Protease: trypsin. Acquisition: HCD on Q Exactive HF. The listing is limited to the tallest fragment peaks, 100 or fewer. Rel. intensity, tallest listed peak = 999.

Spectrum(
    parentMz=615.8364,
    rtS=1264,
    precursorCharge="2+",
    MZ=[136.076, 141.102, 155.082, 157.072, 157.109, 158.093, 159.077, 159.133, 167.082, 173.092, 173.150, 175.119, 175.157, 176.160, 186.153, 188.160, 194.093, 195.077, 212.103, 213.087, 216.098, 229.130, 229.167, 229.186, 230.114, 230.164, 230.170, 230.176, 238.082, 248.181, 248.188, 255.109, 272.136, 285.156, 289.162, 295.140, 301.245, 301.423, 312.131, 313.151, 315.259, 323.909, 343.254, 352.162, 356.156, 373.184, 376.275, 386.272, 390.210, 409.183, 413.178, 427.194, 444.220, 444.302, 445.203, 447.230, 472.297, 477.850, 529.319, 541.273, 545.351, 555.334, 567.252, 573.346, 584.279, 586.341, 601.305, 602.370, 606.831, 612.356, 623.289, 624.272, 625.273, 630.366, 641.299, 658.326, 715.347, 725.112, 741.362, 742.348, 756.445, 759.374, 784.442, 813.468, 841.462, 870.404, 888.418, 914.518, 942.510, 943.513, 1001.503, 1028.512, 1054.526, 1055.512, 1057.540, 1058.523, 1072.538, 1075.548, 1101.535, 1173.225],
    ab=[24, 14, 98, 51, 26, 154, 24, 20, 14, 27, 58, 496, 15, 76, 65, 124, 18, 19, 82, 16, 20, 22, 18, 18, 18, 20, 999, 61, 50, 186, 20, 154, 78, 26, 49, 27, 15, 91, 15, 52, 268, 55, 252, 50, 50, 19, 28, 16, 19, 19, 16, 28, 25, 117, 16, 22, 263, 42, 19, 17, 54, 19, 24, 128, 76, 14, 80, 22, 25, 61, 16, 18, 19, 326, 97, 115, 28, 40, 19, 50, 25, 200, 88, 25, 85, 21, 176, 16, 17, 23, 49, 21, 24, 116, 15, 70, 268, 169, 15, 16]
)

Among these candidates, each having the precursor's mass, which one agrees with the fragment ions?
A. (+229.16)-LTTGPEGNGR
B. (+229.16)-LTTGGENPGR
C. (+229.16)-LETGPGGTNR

C

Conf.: secure, 99%
Peak identities: 175.12 (y1); 289.16 (y2); 390.21 (y3); 447.23 (y4); 601.31 (y6); 658.33 (y7); 759.37 (y8); 888.42 (y9); 343.25 (b1); 472.30 (b2); 573.35 (b3); 630.37 (b4); 784.44 (b6); 841.46 (b7); 942.51 (b8); 157.11 (y1-H2O); 158.09 (y1-NH3); 272.14 (y2-NH3); 373.18 (y3-NH3); 584.28 (y6-NH3); 641.30 (y7-NH3); 741.36 (y8-H2O); 742.35 (y8-NH3); 870.40 (y9-H2O); 555.33 (b3-H2O); 612.36 (b4-H2O); 315.26 (a1); 444.30 (a2); 545.35 (a3); 602.37 (a4); 756.45 (a6); 813.47 (a7); 914.52 (a8); 606.83 (p-H2O 2+); 155.08 (GP internal); 159.08 (TG internal); 212.10 (GPG internal); 216.10 (TN internal); 313.15 (TGPG internal); 427.19 (PGGTN internal); 230.17 (tag ion)